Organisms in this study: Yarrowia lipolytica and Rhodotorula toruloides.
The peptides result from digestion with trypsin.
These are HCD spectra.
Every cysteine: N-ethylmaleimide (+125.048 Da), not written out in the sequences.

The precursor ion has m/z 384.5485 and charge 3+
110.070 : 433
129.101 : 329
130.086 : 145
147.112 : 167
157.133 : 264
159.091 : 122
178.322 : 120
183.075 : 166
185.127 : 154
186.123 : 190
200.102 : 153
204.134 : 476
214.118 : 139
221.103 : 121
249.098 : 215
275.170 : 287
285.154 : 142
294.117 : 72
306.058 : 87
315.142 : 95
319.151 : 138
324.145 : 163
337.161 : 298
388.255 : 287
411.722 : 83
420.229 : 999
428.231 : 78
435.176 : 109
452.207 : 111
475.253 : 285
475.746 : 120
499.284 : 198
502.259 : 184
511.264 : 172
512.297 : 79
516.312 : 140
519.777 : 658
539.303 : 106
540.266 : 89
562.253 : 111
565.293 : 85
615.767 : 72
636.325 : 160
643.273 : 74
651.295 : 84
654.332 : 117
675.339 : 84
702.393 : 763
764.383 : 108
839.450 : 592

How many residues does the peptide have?
The peptide is 10 residues long.

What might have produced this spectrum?
* IAQHWQLAGK - 0.99

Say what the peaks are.
m/z 147.112: y1+
m/z 204.134: y2+
m/z 275.170: y3+
m/z 388.255: y4+
m/z 516.312: y5+
m/z 702.393: y6+
m/z 839.450: y7+
m/z 420.229: y7++
m/z 519.777: y9++
m/z 185.127: b2+
m/z 636.325: b5+
m/z 764.383: b6+
m/z 129.101: y1-H2O+
m/z 130.086: y1-NH3+
m/z 186.123: y2-H2O+
m/z 499.284: y5-NH3+
m/z 475.746: y8-NH3++
m/z 511.264: y9-NH3++
m/z 157.133: a2+
m/z 200.102: internal-AQ
m/z 315.142: internal-WQ
m/z 324.145: internal-HW
m/z 337.161: internal-AQH
m/z 428.231: internal-WQL
m/z 452.207: internal-QHW
m/z 110.070: immonium H
m/z 159.091: immonium W